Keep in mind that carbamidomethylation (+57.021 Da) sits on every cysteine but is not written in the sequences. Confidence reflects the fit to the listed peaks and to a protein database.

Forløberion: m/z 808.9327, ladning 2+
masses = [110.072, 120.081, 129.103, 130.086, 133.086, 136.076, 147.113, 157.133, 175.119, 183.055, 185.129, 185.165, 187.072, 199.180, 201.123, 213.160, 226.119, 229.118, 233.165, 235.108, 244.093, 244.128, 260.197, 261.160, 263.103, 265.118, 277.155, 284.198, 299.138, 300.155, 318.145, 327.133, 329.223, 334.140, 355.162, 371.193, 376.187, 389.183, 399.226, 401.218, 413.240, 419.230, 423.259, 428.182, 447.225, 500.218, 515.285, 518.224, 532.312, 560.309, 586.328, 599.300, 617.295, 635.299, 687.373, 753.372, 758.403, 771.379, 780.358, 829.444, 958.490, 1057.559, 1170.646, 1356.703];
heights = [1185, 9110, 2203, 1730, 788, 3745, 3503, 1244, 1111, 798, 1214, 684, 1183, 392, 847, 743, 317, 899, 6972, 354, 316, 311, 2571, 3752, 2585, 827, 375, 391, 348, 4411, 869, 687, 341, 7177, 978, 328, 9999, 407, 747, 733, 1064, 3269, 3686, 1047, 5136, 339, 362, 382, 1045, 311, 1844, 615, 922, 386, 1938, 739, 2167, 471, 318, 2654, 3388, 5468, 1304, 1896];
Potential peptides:
* IFDAIVEAATYYLK - 99%
Monoisotopic mass: 1615.8498 Da; Mass error: +0.7 ppm; Bonds covered: 12 of 13; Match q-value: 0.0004
Labelled peaks:
  120.081 F immonium
  129.103 y1-H2O
  130.086 y1-NH3
  136.076 Y immonium
  147.113 y1
  157.133 internal-AI-CO
  185.129 internal-AI
  185.165 internal-IV-CO
  187.072 internal-DA
  201.123 internal-VE-CO
  213.160 internal-IV
  226.119 internal-AAT-H2O
  229.118 internal-VE
  233.165 a2
  235.108 internal-FD-CO
  244.128 internal-AAT
  260.197 y2
  261.160 b2
  263.103 internal-FD
  265.118 internal-TY
  277.155 internal-YL
  284.198 internal-AIV
  299.138 internal-YY-CO
  300.155 internal-DAI
  327.133 internal-YY
  334.140 internal-FDA
  371.193 internal-VEAA
  376.187 b3
  399.226 internal-DAIV
  413.240 internal-AIVE
  419.230 a4
  423.259 y3
  428.182 internal-TYY
  447.225 b4
  532.312 a5
  560.309 b5
  586.328 y4
  687.373 y5
  758.403 y6
  829.444 y7
  958.490 y8
  1057.559 y9
  1170.646 y10
  1356.703 y12

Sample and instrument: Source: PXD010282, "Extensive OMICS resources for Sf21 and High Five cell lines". The study covers Spodoptera frugiperda and Trichoplusia ni. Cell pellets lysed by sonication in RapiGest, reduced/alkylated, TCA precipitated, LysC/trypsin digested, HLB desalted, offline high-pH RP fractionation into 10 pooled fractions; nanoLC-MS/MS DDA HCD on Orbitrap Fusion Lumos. Sample conditions: strain: Sf21; material: cells; extract: tryptic peptides, high pH reversed-phase prefractionated; method: MaxQuant Andromeda peak list, HCD FTMS. The sample was digested using trypsin. The software merged each recognised isotope cluster into one peak at charge 1.